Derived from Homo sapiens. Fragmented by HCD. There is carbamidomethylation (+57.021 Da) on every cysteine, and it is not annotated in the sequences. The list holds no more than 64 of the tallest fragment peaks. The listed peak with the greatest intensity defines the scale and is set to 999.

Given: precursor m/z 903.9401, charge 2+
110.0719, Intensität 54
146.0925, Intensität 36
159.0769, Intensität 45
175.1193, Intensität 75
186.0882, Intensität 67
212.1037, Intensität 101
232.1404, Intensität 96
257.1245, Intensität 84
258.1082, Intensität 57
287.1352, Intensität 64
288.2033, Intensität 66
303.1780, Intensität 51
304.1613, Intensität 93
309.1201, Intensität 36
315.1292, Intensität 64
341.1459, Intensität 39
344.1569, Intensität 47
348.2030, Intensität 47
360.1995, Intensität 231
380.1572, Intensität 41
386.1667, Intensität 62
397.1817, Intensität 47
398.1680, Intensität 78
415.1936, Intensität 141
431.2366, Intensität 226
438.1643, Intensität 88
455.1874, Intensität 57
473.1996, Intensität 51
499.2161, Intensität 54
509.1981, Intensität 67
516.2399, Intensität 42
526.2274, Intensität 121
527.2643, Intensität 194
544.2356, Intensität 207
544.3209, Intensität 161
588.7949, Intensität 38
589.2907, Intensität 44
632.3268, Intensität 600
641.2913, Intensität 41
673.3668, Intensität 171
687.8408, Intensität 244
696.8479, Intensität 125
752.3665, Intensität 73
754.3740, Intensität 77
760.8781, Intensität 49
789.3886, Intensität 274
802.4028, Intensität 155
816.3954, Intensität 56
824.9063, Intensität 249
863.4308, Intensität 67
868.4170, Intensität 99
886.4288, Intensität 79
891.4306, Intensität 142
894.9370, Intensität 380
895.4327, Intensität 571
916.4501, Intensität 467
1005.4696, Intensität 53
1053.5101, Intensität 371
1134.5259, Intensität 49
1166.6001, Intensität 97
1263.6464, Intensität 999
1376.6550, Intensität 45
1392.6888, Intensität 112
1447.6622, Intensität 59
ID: ASAGQEPLHNEELAGAGR - 99%
Mods: none
Mass error: +0.0 ppm
Share of listed intensity explained: 87%
Organism: Homo sapiens
Precursor neutral mass: 1805.866 Da
Peak assignments: 110.0719 (imm H); 159.0769 (b2+); 175.1193 (y1+); 186.0882 (internal GQ); 212.1037 (b3-H2O+); 232.1404 (y2+); 257.1245 (internal AGQ); 258.1082 (internal QE); 287.1352 (b4+); 303.1780 (y3+); 315.1292 (internal GQE); 344.1569 (internal SAGQ); 348.2030 (internal PLH); 360.1995 (y4+); 386.1667 (internal AGQE); 397.1817 (b5-H2O+); 398.1680 (b5-NH3+); 415.1936 (b5+); 431.2366 (y5+); 516.2399 (a6+); 526.2274 (b6-H2O+); 544.2356 (b6+); 544.3209 (y6+); 632.3268 (y12++); 641.2913 (b7+); 673.3668 (y7+); 687.8408 (y13-H2O++); 696.8479 (y13++); 752.3665 (y14-NH3++); 754.3740 (b8+); 760.8781 (y14++); 789.3886 (y15++); 802.4028 (y8+); 816.3954 (y16-NH3++); 824.9063 (y16++); 868.4170 (y17++); 891.4306 (b9+); 894.9370 (p-H2O++); 895.4327 (p-NH3++); 916.4501 (y9+); 1005.4696 (b10+); 1053.5101 (y10+); 1134.5259 (b11+); 1166.6001 (y11+); 1263.6464 (y12+); 1376.6550 (b13+); 1392.6888 (y13+)